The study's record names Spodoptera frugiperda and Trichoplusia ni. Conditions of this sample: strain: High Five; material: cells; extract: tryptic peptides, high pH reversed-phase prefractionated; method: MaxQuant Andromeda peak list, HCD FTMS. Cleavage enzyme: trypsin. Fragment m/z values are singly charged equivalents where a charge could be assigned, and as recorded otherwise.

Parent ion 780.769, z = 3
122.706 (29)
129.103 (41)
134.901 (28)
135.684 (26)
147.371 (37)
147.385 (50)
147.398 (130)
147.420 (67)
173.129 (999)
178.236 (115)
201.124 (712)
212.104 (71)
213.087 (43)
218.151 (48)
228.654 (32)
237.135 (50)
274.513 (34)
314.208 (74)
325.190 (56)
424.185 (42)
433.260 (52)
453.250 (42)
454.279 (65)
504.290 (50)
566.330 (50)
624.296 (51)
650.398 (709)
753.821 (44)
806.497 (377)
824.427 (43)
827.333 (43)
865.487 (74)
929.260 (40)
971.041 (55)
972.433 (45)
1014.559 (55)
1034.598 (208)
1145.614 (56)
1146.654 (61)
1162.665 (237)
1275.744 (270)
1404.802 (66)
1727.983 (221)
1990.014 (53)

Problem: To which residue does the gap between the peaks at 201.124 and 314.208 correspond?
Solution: Here the gap is 113.084, a match for leucine or isoleucine (L/I) with its residue mass of 113.084.

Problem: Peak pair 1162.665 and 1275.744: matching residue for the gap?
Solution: The distance between the peaks is 113.079, which fits the residue mass of leucine or isoleucine (L/I), 113.084.

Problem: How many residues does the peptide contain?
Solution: 22 residues.

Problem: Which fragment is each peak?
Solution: 218.151 y2, 454.279 y4, 650.398 y6, 806.497 y8, 1034.598 y10, 1162.665 y11, 1275.744 y12, 1727.983 y16, 201.124 b2, 314.208 b3, 824.427 b8, 129.103 y1-H2O, 1145.614 y11-NH3, 173.129 a2, 212.104 internal PN, 213.087 internal PD, 237.135 internal VH, 325.190 internal PNL, 424.185 internal PDPN, 433.260 internal VPVH, 453.250 internal PNLQ, 566.330 internal PNLQI

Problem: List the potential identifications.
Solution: {"TVISPDPNLQIQEVGVPVHVAK": "firm, 99%"}